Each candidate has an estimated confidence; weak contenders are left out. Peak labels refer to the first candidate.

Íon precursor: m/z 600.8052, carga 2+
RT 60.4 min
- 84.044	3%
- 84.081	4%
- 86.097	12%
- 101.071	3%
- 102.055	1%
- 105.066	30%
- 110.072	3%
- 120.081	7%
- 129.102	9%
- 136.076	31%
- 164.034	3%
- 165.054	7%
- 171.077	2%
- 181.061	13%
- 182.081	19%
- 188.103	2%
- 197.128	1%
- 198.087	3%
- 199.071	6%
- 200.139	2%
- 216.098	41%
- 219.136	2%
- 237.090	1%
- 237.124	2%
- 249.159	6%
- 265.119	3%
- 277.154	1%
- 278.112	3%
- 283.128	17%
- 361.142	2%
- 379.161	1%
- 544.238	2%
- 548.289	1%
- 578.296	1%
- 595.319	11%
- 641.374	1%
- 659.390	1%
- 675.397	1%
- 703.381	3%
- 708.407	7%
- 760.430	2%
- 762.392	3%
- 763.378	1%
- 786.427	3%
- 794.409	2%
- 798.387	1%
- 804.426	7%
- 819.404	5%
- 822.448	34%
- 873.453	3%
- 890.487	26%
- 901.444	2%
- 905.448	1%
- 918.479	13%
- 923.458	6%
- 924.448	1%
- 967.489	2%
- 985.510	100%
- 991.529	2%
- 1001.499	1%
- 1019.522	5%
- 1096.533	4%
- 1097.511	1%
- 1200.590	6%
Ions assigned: 182.081: y1 +Y | 283.128: y2 +T | 595.319: y5 +RGV | 708.407: y6 +I | 822.448: y7 +N | 985.510: y8 +Y | 216.098: b2 +SQ | 379.161: b3 +Y | 762.392: b6 +NIR | 819.404: b7 +G | 918.479: b8 +V | 1019.522: b9 +T | 265.119: y2-H2O | 578.296: y5-NH3 | 804.426: y7-H2O | 967.489: y8-H2O | 1096.533: y9-NH3 | 548.289: y9-H2O^2 | 198.087: b2-H2O | 199.071: b2-NH3 | 901.444: b8-NH3 | 188.103: a2 | 890.487: a8 | 991.529: a9 | 278.112: int YN | 84.044: Imm-Q-NH3 | 86.097: Imm-L/I | 101.071: Imm-Q | 136.076: Imm-Y
Sequences that fit:
1. SQYNIRGVTY [confident, 99%]
Mass error: +2.0 ppm | Backbone bonds with an ion: 8 of 9 | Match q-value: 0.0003 | From protein: NEDD8-activating enzyme E1 catalytic subunit (UBA3, Q8TBC4) | Position in protein: 290-299 | Organism: Homo sapiens

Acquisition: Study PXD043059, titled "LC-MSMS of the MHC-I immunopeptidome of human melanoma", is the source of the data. In terms of species, the sample is from Homo sapiens. Sample details: extract: MHC class I immunoprecipitated peptides. The peptides went into the measurement without being digested by a protease. The instrument was orbitrap.